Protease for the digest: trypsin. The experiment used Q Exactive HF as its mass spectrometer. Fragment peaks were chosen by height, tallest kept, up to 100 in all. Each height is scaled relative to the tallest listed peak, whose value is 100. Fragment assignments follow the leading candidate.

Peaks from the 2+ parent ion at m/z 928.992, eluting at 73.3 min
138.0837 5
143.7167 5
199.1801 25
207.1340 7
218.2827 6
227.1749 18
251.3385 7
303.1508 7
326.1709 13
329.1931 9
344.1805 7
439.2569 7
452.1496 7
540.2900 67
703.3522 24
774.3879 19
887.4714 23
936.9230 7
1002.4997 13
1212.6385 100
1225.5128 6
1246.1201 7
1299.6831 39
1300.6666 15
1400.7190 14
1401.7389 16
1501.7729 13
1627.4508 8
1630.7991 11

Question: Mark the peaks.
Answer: 1212.6385 (y(11)+), 540.2900 (y(5)+), 1299.6831 (y(12)+), 199.1801 (a(2)+), 703.3522 (y(6)+), 887.4714 (y(8)+), 774.3879 (y(7)+), 227.1749 (b(2)+), 1400.7190 (y(13)+), 1501.7729 (y(14)+), 326.1709 (internal PLD), 1002.4997 (y(9)+), 1630.7991 (y(15)+), 329.1931 (y(3)+), 439.2569 (b(4)-H2O+), 344.1805 (internal LET)

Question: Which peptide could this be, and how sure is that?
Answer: ILETTSPLDLAYPNPGR, secure, 99%